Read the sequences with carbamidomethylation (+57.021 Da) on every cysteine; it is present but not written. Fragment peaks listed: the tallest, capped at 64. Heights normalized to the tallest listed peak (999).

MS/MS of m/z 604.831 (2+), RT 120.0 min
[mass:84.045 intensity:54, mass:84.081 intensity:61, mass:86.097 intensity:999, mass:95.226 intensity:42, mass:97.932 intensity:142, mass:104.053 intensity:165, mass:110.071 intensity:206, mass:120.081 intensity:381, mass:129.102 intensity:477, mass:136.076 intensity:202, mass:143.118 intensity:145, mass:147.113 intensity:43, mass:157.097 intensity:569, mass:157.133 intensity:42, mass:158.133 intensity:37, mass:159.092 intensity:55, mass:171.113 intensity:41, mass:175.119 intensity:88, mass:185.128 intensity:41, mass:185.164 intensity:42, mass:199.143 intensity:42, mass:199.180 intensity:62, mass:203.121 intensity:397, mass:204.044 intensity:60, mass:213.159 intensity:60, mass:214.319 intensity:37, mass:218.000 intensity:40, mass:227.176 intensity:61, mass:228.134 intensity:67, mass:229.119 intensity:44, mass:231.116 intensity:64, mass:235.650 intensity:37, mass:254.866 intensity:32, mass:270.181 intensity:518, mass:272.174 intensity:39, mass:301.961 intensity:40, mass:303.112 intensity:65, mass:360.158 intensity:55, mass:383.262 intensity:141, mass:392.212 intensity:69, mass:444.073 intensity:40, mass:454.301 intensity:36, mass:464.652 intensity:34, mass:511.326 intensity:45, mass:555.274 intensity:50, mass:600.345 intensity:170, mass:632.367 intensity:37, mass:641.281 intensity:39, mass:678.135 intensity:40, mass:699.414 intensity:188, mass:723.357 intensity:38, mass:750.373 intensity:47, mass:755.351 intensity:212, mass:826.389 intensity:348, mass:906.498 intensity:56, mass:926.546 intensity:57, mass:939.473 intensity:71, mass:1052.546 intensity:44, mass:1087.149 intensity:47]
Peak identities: 84.045 [imm. E-H2O], 84.081 [imm. K-NH3], 86.097 [imm. L/I], 129.102 [a1], 136.076 [imm. Y], 147.113 [y1], 157.097 [b1], 157.133 [int(IA-CO)], 185.128 [int(IA)], 199.180 [int(LI-CO)], 227.176 [int(LI)], 270.181 [b2], 383.262 [b3], 392.212 [y4], 454.301 [b4], 555.274 [y5], 755.351 [y7], 826.389 [y8], 939.473 [y9], 1052.546 [y10]
Ranking: {"(+43.01)-ILIAAEYSGTK": "90%"}
Mods: carbamylation on the N-terminus
Explained intensity: 56%
Cleavages seen: 7 of 10
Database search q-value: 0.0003
Residues the ladder does not order: A5-E6, S8-T10

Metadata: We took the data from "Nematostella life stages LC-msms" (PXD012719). Species: Nematostella vectensis. Enzymatic digestion was performed using trypsin. MS/MS on Q Exactive, fragmentation by HCD.